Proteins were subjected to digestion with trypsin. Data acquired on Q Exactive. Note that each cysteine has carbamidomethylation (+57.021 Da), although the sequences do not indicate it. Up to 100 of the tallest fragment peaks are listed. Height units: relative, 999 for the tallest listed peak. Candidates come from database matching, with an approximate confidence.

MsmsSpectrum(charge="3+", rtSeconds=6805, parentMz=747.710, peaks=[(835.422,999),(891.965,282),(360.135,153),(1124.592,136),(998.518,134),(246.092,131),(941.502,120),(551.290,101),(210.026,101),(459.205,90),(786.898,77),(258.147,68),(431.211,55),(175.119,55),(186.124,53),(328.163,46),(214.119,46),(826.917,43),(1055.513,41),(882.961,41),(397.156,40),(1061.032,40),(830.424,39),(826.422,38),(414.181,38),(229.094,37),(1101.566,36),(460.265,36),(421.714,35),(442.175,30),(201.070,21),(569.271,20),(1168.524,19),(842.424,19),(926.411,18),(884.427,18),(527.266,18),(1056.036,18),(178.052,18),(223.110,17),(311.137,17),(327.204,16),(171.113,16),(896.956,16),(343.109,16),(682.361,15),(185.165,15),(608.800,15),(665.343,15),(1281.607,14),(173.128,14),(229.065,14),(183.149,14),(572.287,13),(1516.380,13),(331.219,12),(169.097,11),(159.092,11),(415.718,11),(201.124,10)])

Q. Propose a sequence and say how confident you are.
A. MNNVLPGWIDSLPQTDERR [firm, 99%]

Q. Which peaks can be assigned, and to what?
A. imm. W 159.092, internal SL-CO 173.128, y1 175.119, internal NV-CO 186.124, internal SL 201.124, internal NV 214.119, b2-NH3 229.065, internal NN 229.094, b2 246.092, internal NVL 327.204, internal NNV 328.163, y2 331.219, b3-NH3 343.109, b3 360.135, a4 431.211, b4-NH3 442.175, b4 459.205, y3 460.265, y9(2+) 551.290, internal PGWID 569.271, b5 572.287, y10(2+) 608.800, y11(2+) 665.343, y13(2+) 786.898, y14-H2O(2+) 826.422, y14-NH3(2+) 826.917, y14(2+) 835.422, y15-H2O(2+) 882.961, y7-NH3 884.427, y15(2+) 891.965, y16(2+) 941.502, y17(2+) 998.518, y9 1101.566

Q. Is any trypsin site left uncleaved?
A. The enzyme failed to cut after R18, giving a count of 1.

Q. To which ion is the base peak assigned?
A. The identity of the m/z 835.422 peak is y14(2+): the last 14 residues (PGWIDSLPQTDERR), charge 2+.